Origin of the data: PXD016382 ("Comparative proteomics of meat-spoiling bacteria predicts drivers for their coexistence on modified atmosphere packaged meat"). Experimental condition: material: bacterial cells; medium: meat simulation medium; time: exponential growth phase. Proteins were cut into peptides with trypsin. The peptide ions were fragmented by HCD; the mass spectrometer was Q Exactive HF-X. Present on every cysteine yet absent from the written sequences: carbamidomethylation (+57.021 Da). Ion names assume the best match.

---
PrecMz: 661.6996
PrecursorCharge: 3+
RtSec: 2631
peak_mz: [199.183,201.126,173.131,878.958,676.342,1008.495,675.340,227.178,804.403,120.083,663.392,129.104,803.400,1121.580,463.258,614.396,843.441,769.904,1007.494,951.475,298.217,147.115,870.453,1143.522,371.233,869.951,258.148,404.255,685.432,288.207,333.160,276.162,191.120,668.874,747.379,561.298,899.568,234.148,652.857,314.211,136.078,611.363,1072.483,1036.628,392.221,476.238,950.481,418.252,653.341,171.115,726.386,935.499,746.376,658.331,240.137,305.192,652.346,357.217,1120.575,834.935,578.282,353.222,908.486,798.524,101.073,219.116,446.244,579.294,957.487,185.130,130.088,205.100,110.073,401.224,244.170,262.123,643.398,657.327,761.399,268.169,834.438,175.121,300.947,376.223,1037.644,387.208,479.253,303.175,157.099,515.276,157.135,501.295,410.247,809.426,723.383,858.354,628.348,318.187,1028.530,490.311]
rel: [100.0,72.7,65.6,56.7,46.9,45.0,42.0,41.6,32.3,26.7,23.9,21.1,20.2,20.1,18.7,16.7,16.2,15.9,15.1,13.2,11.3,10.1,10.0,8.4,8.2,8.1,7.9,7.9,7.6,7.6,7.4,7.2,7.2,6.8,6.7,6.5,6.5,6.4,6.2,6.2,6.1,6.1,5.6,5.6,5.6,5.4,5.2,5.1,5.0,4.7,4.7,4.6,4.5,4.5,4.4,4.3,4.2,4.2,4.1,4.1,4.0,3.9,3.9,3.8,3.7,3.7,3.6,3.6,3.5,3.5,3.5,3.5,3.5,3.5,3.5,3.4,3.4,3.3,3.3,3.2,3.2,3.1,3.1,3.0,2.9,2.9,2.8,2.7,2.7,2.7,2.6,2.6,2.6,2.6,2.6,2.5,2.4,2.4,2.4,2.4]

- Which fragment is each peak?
  101.073 is Imm-Q | 110.073 is Imm-H | 120.083 is Imm-F | 129.104 is y1-H2O | 130.088 is y1-NH3 | 147.115 is y1 | 199.183 is a2 | 227.178 is b2 | 258.148 is y2-H2O | 276.162 is y2 | 298.217 is b3 | 353.222 is internal IKE-H2O | 371.233 is internal IKE | 404.255 is y3 | 611.363 is y11++ | 614.396 is y5 | 668.874 is y12++ | 676.342 is b13-H2O++ | 685.432 is y6 | 726.386 is y13++ | 769.904 is y14++ | 798.524 is y7 | 834.438 is y15-H2O++ | 834.935 is y15-H2O++ 13C | 843.441 is y15++ | 869.951 is y16-H2O++ | 870.453 is y16-NH3++ | 878.958 is y16++ | 899.568 is y8 | 935.499 is y17++ | 1036.628 is y9

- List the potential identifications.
  LIAFSDDGQHTLAPIKEK (secure)

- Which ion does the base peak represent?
  The peak at m/z 199.183 is a2: the first 2 residues (LI), charge 1+, minus CO.

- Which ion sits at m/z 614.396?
  m/z 614.396: y5, the last 5 residues (PIKEK), charge 1+.

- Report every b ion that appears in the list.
  b2 and b3.